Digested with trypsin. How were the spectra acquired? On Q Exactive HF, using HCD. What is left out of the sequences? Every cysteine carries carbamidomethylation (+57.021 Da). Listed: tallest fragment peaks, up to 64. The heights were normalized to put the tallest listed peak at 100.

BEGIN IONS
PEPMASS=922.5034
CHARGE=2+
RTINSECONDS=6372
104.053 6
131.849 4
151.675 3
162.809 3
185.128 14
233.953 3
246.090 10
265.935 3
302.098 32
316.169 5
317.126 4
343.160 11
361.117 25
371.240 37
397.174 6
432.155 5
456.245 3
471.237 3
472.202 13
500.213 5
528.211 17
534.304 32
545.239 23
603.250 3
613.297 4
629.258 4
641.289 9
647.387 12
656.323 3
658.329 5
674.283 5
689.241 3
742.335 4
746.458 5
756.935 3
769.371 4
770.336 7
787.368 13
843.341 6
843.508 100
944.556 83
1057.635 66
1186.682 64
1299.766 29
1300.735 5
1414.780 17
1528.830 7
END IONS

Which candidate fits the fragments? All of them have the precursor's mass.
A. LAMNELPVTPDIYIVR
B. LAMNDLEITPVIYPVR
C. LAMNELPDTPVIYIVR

B (LAMNDLEITPVIYPVR). Matched b and y fragment ions: 4 for A, 16 for B and 4 for C.

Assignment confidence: confident
Explained peaks: [(843.508, "y7"), (944.556, "y8"), (1057.635, "y9"), (1186.682, "y10"), (371.240, "y3"), (534.304, "y4"), (1299.766, "y11"), (361.117, "internal MND"), (545.239, "b5"), (1414.780, "y12"), (528.211, "b5-NH3"), (185.128, "b2"), (787.368, "b7"), (472.202, "internal NDLE"), (647.387, "y5"), (343.160, "internal NDL"), (246.090, "internal MN"), (641.289, "b6-NH3"), (1528.830, "y13"), (770.336, "b7-NH3"), (104.053, "imm M"), (316.169, "b3"), (658.329, "b6"), (432.155, "internal AMND"), (746.458, "y6"), (317.126, "internal AMN")]